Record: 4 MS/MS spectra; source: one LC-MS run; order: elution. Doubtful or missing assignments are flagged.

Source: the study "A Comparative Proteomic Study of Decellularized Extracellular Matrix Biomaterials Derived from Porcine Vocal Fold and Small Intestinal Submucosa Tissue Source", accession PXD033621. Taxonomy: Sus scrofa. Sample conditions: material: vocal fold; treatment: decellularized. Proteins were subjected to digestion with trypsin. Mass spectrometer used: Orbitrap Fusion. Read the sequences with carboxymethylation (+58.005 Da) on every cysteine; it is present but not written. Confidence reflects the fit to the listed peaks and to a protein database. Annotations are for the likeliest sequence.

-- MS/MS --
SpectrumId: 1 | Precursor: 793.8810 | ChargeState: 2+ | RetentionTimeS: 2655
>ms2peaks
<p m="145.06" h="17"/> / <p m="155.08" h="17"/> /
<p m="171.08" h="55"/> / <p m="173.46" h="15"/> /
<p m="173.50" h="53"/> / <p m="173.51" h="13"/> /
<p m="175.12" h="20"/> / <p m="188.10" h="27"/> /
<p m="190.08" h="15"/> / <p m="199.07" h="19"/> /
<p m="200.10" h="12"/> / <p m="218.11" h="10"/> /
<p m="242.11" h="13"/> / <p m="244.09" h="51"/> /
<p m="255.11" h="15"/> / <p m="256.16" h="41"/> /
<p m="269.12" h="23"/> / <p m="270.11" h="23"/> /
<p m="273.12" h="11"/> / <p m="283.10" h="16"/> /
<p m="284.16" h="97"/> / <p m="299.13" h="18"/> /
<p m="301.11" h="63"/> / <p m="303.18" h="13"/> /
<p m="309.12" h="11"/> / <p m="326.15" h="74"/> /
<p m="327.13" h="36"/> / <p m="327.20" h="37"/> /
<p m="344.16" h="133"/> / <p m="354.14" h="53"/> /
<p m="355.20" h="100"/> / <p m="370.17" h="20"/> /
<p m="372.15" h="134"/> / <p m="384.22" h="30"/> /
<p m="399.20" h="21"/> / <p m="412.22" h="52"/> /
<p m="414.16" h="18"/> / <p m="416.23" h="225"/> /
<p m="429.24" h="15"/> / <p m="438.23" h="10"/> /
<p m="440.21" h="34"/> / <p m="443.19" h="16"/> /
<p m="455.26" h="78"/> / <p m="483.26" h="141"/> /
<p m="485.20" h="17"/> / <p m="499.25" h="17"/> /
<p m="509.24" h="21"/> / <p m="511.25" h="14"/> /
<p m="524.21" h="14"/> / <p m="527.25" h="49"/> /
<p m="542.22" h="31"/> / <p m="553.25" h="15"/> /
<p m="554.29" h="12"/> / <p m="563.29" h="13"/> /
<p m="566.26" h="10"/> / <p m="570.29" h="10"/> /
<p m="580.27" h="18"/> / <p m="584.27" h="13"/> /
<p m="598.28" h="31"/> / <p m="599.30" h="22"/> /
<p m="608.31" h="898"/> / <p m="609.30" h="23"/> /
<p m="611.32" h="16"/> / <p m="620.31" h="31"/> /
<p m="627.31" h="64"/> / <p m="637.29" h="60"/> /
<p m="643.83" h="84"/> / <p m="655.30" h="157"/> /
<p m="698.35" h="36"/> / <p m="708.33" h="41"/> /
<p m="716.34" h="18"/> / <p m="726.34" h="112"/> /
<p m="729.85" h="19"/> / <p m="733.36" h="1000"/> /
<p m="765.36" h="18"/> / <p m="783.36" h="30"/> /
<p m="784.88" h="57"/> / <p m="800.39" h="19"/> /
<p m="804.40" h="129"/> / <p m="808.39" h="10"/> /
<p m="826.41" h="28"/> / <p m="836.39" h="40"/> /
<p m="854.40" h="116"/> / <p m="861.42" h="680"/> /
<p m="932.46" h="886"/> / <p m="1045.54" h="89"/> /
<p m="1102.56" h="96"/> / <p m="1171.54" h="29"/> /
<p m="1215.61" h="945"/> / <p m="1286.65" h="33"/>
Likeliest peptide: unknown

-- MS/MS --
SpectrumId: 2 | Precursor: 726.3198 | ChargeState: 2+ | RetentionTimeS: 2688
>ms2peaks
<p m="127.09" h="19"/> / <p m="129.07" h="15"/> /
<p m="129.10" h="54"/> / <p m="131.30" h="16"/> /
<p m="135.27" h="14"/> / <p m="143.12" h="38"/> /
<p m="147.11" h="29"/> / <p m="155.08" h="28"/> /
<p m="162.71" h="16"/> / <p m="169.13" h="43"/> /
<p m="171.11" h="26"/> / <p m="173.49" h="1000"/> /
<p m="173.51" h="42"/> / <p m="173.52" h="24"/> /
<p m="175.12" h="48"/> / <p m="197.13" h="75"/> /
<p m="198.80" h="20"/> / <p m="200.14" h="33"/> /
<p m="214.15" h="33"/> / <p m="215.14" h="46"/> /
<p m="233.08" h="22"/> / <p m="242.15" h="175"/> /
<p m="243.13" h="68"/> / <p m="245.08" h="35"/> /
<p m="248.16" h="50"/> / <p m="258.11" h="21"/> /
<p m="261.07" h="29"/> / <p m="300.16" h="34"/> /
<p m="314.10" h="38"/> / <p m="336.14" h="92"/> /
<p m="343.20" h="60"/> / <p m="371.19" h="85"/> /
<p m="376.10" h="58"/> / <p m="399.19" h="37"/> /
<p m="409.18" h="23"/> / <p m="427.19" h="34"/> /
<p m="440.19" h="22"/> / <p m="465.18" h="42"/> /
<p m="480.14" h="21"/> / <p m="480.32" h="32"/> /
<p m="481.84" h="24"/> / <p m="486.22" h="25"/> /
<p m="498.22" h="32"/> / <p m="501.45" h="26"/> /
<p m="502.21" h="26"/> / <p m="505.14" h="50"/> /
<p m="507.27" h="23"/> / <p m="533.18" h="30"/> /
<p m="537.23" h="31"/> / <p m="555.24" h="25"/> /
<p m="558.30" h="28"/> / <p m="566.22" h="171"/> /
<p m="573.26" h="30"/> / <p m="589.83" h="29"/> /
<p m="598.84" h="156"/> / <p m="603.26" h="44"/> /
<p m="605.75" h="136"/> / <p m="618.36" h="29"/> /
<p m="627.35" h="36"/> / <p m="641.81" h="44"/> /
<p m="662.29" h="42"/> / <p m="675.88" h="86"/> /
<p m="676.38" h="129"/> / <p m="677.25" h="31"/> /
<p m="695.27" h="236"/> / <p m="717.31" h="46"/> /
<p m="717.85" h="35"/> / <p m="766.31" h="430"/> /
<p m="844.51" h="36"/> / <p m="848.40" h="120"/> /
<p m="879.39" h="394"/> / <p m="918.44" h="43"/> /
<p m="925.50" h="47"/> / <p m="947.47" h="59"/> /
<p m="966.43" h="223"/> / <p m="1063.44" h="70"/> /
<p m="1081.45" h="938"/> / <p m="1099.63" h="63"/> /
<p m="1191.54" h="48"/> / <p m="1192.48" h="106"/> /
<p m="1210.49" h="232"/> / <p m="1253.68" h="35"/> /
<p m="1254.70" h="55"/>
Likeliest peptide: no reliable match

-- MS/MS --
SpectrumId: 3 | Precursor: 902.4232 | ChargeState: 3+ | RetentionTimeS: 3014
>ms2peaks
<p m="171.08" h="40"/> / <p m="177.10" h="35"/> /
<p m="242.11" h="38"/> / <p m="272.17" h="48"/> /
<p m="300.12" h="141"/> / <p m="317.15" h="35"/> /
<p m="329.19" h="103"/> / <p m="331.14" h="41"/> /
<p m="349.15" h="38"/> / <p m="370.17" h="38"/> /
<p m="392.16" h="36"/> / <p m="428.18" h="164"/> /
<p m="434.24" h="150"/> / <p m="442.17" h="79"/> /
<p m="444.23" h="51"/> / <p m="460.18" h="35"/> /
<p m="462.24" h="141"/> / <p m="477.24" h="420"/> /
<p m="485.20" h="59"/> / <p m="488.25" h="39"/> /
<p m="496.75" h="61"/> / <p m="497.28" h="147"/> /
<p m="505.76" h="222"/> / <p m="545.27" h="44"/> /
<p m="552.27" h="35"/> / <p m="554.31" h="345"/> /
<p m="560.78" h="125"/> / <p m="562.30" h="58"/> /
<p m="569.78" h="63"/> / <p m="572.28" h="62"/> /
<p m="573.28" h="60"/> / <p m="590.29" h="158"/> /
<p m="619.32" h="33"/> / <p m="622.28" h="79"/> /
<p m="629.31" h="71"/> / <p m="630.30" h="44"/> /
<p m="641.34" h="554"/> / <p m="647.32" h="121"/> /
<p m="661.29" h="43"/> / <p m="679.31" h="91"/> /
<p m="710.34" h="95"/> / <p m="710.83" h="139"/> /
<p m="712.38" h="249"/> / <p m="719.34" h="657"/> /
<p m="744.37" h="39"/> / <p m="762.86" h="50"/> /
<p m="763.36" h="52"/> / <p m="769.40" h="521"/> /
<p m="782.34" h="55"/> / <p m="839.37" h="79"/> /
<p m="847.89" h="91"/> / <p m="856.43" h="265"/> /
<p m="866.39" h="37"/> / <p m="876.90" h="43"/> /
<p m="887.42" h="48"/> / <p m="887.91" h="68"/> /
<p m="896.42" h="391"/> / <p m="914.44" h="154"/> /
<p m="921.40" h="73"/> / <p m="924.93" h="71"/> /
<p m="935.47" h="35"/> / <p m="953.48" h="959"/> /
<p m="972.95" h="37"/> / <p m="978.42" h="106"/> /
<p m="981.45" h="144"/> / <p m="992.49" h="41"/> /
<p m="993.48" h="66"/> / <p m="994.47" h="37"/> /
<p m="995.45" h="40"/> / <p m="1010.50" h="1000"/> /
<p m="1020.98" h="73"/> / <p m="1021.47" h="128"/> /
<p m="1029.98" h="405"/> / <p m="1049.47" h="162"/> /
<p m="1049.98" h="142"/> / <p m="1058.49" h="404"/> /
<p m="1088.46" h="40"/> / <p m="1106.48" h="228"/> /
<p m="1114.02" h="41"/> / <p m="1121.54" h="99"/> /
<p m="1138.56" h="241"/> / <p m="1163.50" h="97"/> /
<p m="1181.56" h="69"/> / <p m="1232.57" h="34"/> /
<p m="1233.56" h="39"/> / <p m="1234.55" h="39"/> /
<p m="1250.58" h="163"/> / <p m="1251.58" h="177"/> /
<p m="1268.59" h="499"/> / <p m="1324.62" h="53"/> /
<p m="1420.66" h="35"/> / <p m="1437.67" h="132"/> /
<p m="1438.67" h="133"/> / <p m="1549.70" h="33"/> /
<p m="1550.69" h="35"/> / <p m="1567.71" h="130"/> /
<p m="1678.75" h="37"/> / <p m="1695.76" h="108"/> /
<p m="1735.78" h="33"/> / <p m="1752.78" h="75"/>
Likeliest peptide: unknown

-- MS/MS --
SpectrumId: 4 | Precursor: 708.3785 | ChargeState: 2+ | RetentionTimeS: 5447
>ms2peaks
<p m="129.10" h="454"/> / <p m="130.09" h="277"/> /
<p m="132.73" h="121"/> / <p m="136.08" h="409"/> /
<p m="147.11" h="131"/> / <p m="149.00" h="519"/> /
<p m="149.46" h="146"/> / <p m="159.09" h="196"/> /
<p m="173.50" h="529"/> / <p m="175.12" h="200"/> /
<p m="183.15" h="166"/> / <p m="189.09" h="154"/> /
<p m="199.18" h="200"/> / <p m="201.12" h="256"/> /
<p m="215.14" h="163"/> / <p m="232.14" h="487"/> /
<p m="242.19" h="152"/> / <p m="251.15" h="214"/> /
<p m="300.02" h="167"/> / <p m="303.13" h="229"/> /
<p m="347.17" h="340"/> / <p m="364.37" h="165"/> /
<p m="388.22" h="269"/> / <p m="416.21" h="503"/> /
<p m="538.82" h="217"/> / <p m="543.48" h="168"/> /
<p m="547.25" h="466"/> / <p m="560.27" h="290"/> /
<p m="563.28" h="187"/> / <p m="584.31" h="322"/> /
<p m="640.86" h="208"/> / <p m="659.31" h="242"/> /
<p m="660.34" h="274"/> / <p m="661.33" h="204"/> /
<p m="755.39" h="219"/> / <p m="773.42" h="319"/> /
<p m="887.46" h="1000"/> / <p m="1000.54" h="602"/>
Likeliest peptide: no reliable match